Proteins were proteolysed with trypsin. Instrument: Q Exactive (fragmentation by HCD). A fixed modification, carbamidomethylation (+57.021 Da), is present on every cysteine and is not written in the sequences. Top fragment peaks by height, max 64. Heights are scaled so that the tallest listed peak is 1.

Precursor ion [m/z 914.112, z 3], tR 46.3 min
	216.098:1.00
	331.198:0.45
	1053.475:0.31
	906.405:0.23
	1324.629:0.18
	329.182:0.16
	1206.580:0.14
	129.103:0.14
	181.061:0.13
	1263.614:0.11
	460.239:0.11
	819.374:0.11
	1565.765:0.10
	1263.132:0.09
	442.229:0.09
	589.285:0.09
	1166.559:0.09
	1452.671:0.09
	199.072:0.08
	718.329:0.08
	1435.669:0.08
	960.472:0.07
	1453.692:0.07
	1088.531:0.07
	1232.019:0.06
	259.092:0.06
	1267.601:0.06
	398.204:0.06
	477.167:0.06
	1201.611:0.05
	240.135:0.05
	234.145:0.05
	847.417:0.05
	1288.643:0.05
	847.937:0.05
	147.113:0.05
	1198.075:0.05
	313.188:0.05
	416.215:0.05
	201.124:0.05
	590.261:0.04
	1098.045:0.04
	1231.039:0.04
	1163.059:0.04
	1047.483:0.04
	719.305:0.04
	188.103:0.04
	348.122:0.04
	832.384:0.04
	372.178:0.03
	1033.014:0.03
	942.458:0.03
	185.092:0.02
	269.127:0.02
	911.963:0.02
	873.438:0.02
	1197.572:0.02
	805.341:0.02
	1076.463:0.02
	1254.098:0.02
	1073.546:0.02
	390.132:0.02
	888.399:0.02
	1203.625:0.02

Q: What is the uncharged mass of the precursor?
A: Neutral mass: 2739.314 Da; formula: (m/z − 1.00728) × 3.

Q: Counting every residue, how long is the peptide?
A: It contains 24 residues.

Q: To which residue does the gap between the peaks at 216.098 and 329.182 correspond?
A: Gap: 113.084 | Match: leucine or isoleucine (L/I) | Residue mass: 113.084

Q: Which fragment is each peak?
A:
mz,ion
147.113,y1
234.145,y2
331.198,y3
460.239,y4
589.285,y5
718.329,y6
819.374,y7
906.405,y8
1053.475,y9
1166.559,y10
1267.601,y11
1324.629,y12
1452.671,y13
1565.765,y14
911.963,y16 2+
1033.014,y18 2+
1163.059,y20 2+
1206.580,y21 2+
1263.132,y22 2+
216.098,b2
329.182,b3
416.215,b4
805.341,b7
1288.643,b11
1254.098,b22 2+
129.103,y1-H2O
313.188,y3-H2O
442.229,y4-H2O
888.399,y8-H2O
1435.669,y13-NH3
1088.531,y19-H2O 2+
1197.572,y21-H2O 2+
1198.075,y21-NH3 2+
199.072,b2-NH3
398.204,b4-H2O
188.103,a2
185.092,int. PS
201.124,int. IS
259.092,int. EQ[Deamidated]
348.122,int. SME
372.178,int. EQ[Deamidated]L
390.132,int. MEQ[Deamidated]
477.167,int. SMEQ[Deamidated]

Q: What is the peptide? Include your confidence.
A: SQISMEQ[Deamidated]LEKLQGTLFSTEEEPSK - confident, 98%

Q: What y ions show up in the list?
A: y1, y2, y3, y4, y5, y6, y7, y8, y9, y10, y11, y12, y13, y14, y16, y18, y20, y21 and y22.